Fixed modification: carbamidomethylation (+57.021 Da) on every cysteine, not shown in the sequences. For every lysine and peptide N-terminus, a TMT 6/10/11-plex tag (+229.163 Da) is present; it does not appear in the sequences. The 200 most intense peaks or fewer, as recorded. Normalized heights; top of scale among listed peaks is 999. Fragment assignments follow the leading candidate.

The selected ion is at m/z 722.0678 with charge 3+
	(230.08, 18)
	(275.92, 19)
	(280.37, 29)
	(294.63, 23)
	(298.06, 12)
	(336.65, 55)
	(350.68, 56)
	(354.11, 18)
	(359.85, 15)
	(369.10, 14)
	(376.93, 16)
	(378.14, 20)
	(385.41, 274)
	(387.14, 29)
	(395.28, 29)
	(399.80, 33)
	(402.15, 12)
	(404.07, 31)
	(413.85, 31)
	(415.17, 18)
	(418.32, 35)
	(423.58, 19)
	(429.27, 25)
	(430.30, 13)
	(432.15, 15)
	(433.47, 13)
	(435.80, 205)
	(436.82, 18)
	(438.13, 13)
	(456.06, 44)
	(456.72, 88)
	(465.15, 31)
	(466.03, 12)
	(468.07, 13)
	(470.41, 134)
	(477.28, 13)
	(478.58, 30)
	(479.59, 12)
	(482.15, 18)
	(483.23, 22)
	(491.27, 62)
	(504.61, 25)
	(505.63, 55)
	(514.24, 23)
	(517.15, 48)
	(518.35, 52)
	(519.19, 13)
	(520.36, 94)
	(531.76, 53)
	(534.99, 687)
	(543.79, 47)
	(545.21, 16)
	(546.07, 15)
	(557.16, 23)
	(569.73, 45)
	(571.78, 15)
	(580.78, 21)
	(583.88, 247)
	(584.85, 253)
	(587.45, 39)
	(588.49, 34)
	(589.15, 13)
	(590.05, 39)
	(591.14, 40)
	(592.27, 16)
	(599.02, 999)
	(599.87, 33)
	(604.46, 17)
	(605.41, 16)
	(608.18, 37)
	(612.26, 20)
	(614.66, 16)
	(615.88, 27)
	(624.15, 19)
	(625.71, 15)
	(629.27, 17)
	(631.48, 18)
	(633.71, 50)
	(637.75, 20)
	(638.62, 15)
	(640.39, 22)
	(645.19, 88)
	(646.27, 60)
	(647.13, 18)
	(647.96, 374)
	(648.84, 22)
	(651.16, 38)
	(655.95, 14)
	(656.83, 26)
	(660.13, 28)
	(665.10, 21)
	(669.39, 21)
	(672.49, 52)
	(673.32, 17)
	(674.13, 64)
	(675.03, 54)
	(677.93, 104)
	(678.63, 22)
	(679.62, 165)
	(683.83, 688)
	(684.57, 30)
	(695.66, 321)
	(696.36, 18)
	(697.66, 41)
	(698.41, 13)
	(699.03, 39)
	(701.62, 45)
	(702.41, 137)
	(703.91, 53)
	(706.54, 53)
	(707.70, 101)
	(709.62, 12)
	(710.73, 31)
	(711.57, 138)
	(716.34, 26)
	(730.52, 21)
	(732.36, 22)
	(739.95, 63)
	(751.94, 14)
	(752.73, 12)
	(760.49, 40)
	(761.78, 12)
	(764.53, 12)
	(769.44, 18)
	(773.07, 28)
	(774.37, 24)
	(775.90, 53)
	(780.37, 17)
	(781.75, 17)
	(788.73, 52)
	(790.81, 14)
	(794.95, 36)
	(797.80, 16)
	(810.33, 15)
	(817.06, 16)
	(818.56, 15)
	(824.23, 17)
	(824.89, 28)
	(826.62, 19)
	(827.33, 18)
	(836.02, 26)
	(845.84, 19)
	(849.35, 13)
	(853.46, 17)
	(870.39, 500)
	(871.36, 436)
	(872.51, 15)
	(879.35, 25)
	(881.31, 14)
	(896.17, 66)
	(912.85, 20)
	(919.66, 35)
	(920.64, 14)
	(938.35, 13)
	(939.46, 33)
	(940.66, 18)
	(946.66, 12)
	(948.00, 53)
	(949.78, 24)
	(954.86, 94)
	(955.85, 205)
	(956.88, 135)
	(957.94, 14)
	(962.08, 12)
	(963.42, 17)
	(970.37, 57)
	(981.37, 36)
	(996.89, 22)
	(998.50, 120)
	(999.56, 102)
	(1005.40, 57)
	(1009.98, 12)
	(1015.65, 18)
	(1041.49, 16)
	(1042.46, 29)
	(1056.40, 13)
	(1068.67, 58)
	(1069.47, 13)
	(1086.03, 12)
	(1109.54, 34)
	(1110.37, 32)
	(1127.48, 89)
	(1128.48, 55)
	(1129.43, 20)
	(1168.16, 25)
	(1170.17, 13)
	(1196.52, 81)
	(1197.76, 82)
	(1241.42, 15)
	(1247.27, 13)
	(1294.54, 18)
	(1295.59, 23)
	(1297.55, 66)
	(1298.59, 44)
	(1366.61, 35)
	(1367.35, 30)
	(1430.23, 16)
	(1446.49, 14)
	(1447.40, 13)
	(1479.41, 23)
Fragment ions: 404.07 [y3 +QTR] | 517.15 [y4 +L] | 645.19 [y6 +GA] | 870.39 [y8 +PQ] | 435.80 [y8^2] | 998.50 [y9 +Q] | 1127.48 [y10 +E] | 1297.55 [y12 +GL] | 587.45 [b1 +K] | 583.88 [b6^2] | 647.96 [b7^2 +Q] | 1366.61 [y13-98] | 683.83 [y13-98^2] | 385.41 [b3-98^2] | 413.85 [b4-98^2] | 939.46 [b5-98] | 470.41 [b5-98^2] | 1068.67 [b6-98] | 534.99 [b6-98^2] | 1196.52 [b7-98] | 599.02 [b7-98^2] | 711.57 [b9-98^2] | 739.95 [b10-98^2] | 896.17 [b13-98^2] | 672.49 [a2] | 940.66 [b5-98 iso1] | 1069.47 [b6-98 iso1] | 1128.48 [y10 iso1] | 1298.59 [y12 iso1]
Top candidate: KLS[Phospho]GLEQPQGALQTR [99%]
Mods: phosphorylation on S3
Chemical formula: C85[13C]8H161N24[15N]2O30P
Precursor error: -0.1 ppm
Bonds covered: 8 of 14
Protein match: WD repeat-containing protein 74 (WDR74, Q6RFH5)
Location: 359-373
Protein's organism: Homo sapiens
Precursor neutral mass: 2163.182 Da

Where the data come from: Taxonomy: Homo sapiens. Recorded for this sample: material: liver biopsy; clinical group: chronic hepatitis C virus infection; treatment: before and after direct-acting antiviral therapy mixed in TMT plex. Analysis was carried out on Orbitrap Fusion. Fragment masses are of low resolution, good to about 0.5 m/z.